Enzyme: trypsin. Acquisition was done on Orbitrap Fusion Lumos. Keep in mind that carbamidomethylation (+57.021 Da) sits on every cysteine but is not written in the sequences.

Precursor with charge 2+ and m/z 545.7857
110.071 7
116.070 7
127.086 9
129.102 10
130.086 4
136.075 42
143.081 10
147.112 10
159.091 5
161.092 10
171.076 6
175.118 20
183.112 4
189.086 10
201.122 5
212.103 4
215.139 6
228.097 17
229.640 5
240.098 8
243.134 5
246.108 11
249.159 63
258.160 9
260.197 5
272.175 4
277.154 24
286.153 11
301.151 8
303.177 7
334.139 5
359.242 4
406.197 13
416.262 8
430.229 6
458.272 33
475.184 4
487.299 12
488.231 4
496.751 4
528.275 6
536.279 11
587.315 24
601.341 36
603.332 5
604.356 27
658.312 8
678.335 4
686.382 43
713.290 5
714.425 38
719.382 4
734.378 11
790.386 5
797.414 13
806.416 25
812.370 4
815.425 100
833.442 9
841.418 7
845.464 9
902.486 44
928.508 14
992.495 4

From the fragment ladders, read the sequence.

For precursor m/z 545.7857 and charge 2+: neutral mass 1089.557 Da.

y ions in order from the C-terminus, measured from water plus a proton (19.018):
y1 175.118: +156.100 = R
y2 303.177: +128.059 = Q
y3 416.262: +113.085 = L/I
y4 487.299: +71.037 = A
y5 601.341: +114.042 = N
y6 714.425: +113.084 = L/I
y7 845.464: +131.039 = M
y8 902.486: +57.022 = G
Step from the last y ion to MH+: 188.08 = a gap (could be G + M, or S + T, in either order)

b ladder from the N-terminus, baseline proton = 1.007:
b2 189.086: +188.079 = a gap (could be G + M, or S + T, in either order)
b3 246.108: +57.022 = G

That gives (188.079 Da)GMLNALQR; these steps do not settle the rest. L is written for L/I.

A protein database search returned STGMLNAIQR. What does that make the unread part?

ST weighs 188.080, for the gap of 188.079.
Calculated mass 1089.560 Da; observed 1089.557 Da.

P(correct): 99%
Peak labels: 902.49 (y8), 714.43 (y6), 601.34 (y5), 175.12 (y1), 228.10 (b3-H2O), 487.30 (y4), 286.15 (y2-NH3), 246.11 (b3), 161.09 (a2), 189.09 (b2), 845.46 (y7), 416.26 (y3), 303.18 (y2), 171.08 (b2-H2O)
Probably co-isolated: YLEVEPVSR [z=2] - 277.15 (b2), 406.20 (b3), 458.27 (y4), 587.32 (y5), 686.38 (y6), 815.43 (y7), 928.51 (y8)